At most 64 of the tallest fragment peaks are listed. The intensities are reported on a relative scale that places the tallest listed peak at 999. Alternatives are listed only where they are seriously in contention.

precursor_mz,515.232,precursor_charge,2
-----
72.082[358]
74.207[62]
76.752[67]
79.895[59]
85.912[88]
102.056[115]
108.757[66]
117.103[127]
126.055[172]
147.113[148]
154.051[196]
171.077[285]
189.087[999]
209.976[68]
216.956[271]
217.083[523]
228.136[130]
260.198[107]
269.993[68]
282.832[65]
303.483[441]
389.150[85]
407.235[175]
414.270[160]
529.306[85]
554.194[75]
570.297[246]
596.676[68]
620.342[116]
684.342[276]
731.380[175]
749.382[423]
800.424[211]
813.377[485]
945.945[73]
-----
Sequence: SEENYM(+15.99)LK
Reliability: 99%
Modifications: oxidation on M6
Molecular formula: C43H68N10O17S
Share of listed intensity explained: 52%
Bond coverage: 6 of 7
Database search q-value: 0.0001
Marked peaks:
| m/z | ion |
|---|---|
| 189.09 | a2 |
| 217.08 | b2 |
| 813.38 | y6 |
| 749.38 | y6-CH4SO |
| 684.34 | y5 |
| 570.30 | y4 |
| 407.24 | y3 |
| 147.11 | y1 |
| 620.34 | y5-CH4SO |
| 102.06 | E immonium |
| 260.20 | y2 |
| 554.19 | internal ENYM(+15.99) |

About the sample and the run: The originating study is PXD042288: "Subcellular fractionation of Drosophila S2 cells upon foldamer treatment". Organism of origin: Drosophila melanogaster. Conditions of this sample: material: cultured cells; medium: Schneider's Drosophila medium; time: 48 h. The protease here was trypsin. Fragmentation: HCD; instrument: Q Exactive HF.